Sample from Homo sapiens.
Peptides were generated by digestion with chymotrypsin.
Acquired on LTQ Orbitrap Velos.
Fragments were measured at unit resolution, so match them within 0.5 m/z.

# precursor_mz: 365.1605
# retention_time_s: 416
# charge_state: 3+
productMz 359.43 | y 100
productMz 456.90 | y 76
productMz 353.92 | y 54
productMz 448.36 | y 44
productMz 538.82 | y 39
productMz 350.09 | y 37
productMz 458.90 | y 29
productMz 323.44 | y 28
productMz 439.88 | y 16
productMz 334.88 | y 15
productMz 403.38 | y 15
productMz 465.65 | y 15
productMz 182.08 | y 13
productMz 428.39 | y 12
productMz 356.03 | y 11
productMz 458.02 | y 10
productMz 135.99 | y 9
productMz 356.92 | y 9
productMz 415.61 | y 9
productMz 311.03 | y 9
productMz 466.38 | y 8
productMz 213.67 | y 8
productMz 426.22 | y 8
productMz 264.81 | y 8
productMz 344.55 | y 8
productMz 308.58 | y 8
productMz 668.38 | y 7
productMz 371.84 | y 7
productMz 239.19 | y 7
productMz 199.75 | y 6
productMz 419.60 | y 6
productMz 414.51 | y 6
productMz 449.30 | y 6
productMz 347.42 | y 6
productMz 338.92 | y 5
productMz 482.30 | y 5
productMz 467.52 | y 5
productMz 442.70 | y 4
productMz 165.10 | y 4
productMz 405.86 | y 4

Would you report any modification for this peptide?
Yes, it is modified: carbamidomethylation on C1 and carbamidomethylation on C4.

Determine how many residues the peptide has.
It has 8 residues.

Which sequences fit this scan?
{"C(cam)QHC(cam)RLGY": 0.99}

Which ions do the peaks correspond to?
359.43 prec-H2O(3+); 456.90 b7(2+); 334.88 y5(2+); 403.38 y6(2+); 182.08 y1; 428.39 b6(2+); 135.99 Y immonium; 213.67 b3(2+); 426.22 b3; 668.38 y5; 371.84 b5(2+); 239.19 y2

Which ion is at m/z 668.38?
The peak at m/z 668.38 is assigned to y5, which represents the last 5 residues (CRLGY), charge 1+.

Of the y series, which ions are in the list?
y1, y2, y5 and y6.

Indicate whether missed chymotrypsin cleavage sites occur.
Cleavage did not occur after L6; the total is 1.